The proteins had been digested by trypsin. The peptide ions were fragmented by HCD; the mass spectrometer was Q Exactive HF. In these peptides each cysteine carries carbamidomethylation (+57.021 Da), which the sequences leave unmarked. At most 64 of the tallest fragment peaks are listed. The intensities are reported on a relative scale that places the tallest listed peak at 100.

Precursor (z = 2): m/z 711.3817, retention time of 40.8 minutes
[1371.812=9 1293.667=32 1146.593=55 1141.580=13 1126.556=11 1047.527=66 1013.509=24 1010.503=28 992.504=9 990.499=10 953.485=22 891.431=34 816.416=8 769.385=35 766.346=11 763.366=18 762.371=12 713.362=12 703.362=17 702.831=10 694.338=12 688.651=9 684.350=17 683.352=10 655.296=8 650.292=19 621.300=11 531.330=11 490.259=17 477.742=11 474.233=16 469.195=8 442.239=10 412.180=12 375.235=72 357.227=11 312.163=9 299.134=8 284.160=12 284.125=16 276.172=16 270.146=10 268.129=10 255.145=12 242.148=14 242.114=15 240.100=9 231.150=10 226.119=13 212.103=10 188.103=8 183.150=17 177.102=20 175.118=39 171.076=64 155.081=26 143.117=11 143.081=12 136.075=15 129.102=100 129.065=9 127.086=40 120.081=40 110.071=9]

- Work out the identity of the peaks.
  175.118 (y1+) | 490.259 (y4+) | 650.292 (y5+) | 763.366 (y6+) | 891.431 (y7+) | 990.499 (y8+) | 1146.593 (y10+) | 1293.667 (y11+) | 276.172 (b2+) | 375.235 (b3+) | 531.330 (b5+) | 1047.527 (b9+) | 357.227 (b3-H2O+) | 120.081 (F immonium)

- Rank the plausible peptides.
  KFVGVQLCN[Deamidated]SLR
Assignment confidence: 95%

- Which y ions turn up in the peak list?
  y1, y4, y5, y6, y7, y8, y10 and y11.

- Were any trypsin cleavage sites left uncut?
  Number missed: 1, directly after K1.